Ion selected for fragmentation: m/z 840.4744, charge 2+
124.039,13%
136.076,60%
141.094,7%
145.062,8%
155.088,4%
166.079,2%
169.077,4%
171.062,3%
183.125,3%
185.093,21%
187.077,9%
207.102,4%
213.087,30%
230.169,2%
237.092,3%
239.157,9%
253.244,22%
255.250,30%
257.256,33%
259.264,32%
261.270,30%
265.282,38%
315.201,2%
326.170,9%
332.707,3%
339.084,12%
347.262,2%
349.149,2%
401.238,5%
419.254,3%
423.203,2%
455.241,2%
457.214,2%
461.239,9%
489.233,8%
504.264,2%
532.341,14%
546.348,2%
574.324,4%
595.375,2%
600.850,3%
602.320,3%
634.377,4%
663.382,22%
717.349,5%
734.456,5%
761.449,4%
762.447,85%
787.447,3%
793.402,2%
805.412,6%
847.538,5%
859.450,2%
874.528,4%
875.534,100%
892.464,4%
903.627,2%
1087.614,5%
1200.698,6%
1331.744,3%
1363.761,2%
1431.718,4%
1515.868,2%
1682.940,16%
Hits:
* [TMTpro]-NIMVIPDLYLNA [confident, 99%]
Modifications: a TMTpro tag on the N-terminus; Molecular formula: C71[13C]7H127N15[15N]2O21S; Precursor mass error: +3.2 ppm; Explained intensity: 51%; Bonds covered: 8 of 11; Source protein: Glutamate dehydrogenase 1, mitochondrial (Glud1, A0A8C2MML4); Location: 421-432; Taxon: Cricetulus griseus; Measured neutral mass: 1678.934 Da; Cleavage: one end was not made by the enzyme
Peak annotations: b5 = 875.534; b4 = 762.447; immonium Y = 136.076; internal PD = 213.087; b3 = 663.382; internal PD-CO = 185.093; b2 = 532.341; internal IPD = 326.170; internal PDLY = 489.233; b8 = 1200.698; y7 = 805.412; a4 = 734.456; a5 = 847.538; b7 = 1087.614; internal PDLYL = 602.320; b1 = 419.254; b9 = 1363.761

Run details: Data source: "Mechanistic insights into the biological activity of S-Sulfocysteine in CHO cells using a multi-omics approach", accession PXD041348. In terms of species, the sample is from Cricetulus griseus. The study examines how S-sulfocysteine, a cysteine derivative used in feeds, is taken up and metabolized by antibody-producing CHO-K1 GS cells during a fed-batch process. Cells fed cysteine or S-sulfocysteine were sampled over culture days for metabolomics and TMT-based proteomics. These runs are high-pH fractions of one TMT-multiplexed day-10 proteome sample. Digestion protease: trypsin. Run on timsTOF Pro.